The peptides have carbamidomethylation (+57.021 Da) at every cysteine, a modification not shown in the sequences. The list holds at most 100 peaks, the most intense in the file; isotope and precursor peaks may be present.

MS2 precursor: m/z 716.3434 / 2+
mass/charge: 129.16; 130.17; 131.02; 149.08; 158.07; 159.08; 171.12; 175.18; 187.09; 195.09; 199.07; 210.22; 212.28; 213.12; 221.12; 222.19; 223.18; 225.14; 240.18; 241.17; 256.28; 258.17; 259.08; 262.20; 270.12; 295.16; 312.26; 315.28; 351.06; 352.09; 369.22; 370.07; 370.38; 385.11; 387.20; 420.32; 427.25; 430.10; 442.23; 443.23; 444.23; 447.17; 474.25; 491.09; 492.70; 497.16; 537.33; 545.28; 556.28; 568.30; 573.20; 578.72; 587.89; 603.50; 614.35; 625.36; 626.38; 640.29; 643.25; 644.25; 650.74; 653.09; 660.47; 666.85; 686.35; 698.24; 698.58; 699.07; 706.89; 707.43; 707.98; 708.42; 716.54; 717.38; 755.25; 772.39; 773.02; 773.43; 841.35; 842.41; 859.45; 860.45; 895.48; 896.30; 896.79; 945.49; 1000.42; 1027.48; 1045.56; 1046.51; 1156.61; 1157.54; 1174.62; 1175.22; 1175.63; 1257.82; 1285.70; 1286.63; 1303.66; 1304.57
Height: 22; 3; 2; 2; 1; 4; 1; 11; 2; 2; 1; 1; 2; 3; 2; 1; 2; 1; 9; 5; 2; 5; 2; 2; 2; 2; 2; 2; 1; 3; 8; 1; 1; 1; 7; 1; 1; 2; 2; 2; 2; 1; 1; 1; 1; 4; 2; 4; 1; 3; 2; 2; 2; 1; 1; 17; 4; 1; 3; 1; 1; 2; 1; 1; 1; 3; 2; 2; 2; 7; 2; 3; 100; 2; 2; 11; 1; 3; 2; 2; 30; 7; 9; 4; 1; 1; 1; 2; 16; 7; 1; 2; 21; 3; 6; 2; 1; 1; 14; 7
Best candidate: KEEWSFGAQGHR
P(correct): 99%
PTMs: none
Monoisotopic mass: 1430.6691 Da
Error: +2.2 ppm
Matched intensity: 43%
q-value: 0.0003
Source protein: BCLAF1 and THRAP3 family member 3 (Bclaf3, A2AG58)
Species: Mus musculus
Residues whose order the peaks leave open: Q9-G10
Peak assignments:
- immonium W, 159.08
- y1, 175.18
- b2-H2O, 240.18
- b2, 258.17
- y2-NH3, 295.16
- y2, 312.26
- b3, 387.20
- y4, 497.16
- a4, 545.28
- b4-NH3, 556.28
- y5, 568.30
- b4, 573.20
- y10^2, 587.89
- y6, 625.36
- y6 iso1, 626.38
- b5-NH3, 643.25
- b5-NH3 iso1, 644.25
- b5, 660.47
- prec-H2O^2, 707.43
- y7, 772.39
- y8-H2O, 841.35
- y8-NH3, 842.41
- y8, 859.45
- y8 iso1, 860.45
- y9-H2O, 1027.48
- y9, 1045.56
- y10-H2O, 1156.61
- y10-NH3, 1157.54
- y10, 1174.62
- y11-NH3, 1286.63
- y11, 1303.66
- y11 iso1, 1304.57

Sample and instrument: Biological source: Mus musculus. Conditions of this sample: strain: embryonic stem cells; material: nuclear extract; genotype: FLAG-BMAL1 expressing; treatment: anti-FLAG immunoprecipitation; extract: anti-FLAG pull-down, on-bead tryptic digest. Proteins were digested with trypsin. These are HCD spectra acquired on LTQ Orbitrap. The fragment scans are low resolution (about ±0.5 m/z).